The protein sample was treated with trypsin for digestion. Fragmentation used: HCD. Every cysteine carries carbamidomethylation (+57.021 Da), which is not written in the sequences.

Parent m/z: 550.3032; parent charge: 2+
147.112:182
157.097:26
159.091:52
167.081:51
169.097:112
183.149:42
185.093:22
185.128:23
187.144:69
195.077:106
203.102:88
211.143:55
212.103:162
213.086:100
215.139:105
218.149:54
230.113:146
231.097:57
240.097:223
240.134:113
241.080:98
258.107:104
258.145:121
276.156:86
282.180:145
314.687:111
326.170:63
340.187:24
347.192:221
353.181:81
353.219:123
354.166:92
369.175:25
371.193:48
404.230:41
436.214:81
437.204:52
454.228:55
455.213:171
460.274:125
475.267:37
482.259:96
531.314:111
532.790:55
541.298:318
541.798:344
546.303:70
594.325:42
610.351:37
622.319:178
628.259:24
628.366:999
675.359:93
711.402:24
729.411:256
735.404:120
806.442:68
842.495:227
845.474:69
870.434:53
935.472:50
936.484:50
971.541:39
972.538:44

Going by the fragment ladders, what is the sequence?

Precursor: m/z 550.3032; charge: 2+; neutral mass: 1098.592 Da.

Series: y; read from: C-terminus; start: water plus a proton (19.018):
y1 147.112: +128.094 = K
y2 276.156: +129.044 = E
y3 347.192: +71.036 = A
y4 460.274: +113.082 = L/I
y5 531.314: +71.040 = A
y6 628.366: +97.052 = P
y7 729.411: +101.045 = T
y8 842.495: +113.084 = L/I
y9 971.541: +129.046 = E
Spacing between the final y ion and MH+: 128.06 = Q

The b-ion series, read from the N-terminus, with a start of 1.007 (one proton):
b2 258.107: +257.100 = a gap (could be A + W, or C(+57.02) + P, or E + Q, in either order)
b3 371.193: +113.086 = L/I

Sequence matched: QELTPALAEK (theoretical mass 1098.592 Da). Telling L from I takes more than these masses.

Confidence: high
Fragment annotation:
- 628.366: y6
- 541.798: p-H2O^2+ isotope
- 541.298: p-H2O^2+
- 729.411: y7
- 842.495: y8
- 240.097: b2-H2O
- 347.192: y3
- 147.112: y1
- 622.319: b6-H2O
- 455.213: b4-NH3
- 230.113: a2
- 282.180: internal PAL
- 460.274: y4
- 353.219: internal PALA
- 258.145: y2-H2O
- 735.404: b7-H2O
- 169.097: internal PA
- 314.687: y6^2+
- 531.314: y5
- 215.139: internal LT
- 258.107: b2
- 241.080: b2-NH3
- 482.259: internal PALAE
- 354.166: b3-NH3
- 276.156: y2
- 353.181: b3-H2O
- 187.144: internal LT-CO
- 806.442: b8-H2O
- 454.228: b4-H2O
- 936.484: b9-H2O isotope
- 935.472: b9-H2O
- 371.193: b3
- 972.538: y9 isotope
- 971.541: y9
- 610.351: y6-H2O
- 711.402: y7-H2O
- 185.128: internal AL